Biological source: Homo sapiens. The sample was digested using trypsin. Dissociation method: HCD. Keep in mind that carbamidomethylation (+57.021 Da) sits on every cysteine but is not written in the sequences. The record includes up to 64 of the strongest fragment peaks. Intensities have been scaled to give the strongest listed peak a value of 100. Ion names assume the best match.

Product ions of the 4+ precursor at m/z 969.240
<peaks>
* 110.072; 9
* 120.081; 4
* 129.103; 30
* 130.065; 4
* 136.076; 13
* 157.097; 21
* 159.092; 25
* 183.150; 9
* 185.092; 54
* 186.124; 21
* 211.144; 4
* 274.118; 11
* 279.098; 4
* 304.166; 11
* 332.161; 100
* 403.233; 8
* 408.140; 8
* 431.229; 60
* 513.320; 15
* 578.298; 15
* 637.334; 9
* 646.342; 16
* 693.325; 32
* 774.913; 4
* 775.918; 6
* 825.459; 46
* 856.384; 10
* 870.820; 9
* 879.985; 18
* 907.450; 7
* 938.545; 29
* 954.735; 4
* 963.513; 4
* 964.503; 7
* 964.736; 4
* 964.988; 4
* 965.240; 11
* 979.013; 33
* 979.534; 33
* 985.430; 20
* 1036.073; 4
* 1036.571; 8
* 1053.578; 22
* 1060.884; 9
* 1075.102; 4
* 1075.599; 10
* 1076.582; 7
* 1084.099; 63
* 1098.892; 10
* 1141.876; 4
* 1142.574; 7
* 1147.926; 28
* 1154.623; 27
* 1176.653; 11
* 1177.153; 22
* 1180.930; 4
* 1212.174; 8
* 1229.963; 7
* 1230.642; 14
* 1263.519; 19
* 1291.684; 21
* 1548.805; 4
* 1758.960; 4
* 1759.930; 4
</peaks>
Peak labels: 513.320 [y4]; 825.459 [y7]; 938.545 [y8]; 1053.578 [y9]; 1154.623 [y10]; 1291.684 [y11]; 646.342 [y11²⁺]; 431.229 [y11³⁺]; 1548.805 [y14]; 774.913 [y14²⁺]; 1758.960 [y16]; 879.985 [y16²⁺]; 979.013 [y18²⁺]; 1084.099 [y20²⁺]; 1176.653 [y22²⁺]; 1212.174 [y23²⁺]; 1098.892 [y29³⁺]; 1147.926 [y30³⁺]; 1180.930 [y31³⁺]; 1229.963 [y32³⁺]; 907.450 [b24³⁺]; 637.334 [y11-H2O²⁺]; 1075.102 [y20-H2O²⁺]; 1075.599 [y20-NH3²⁺]; 964.736 [p-H2O⁴⁺]; 964.988 [p-NH3⁴⁺]; 157.097 [int. PS-CO]; 183.150 [int. PL-CO]; 185.092 [int. PS]; 186.124 [int. GK]; 211.144 [int. PL]; 279.098 [int. DY]; 304.166 [int. GFV]; 408.140 [int. DYE]; 110.072 [H immonium]; 120.081 [F immonium]; 136.076 [Y immonium]; 159.092 [W immonium]; 965.240 [p-NH3⁴⁺+i]; 1177.153 [y22²⁺+i]
Interpretation: (ac)-SGFVFDYEYDWAGKPLPTPIGTVHTDLPSQPQLR
Est. probability: 0.90
Could also be: none found
Calculated monoisotopic mass: 3872.9050 Da | Cleavages seen: 16 of 33 | From protein: Casein kinase I isoform gamma-2 (CSNK1G2, P78368) | Position in protein: 319-352 | Organism: Homo sapiens | Neutral mass: 3872.931 Da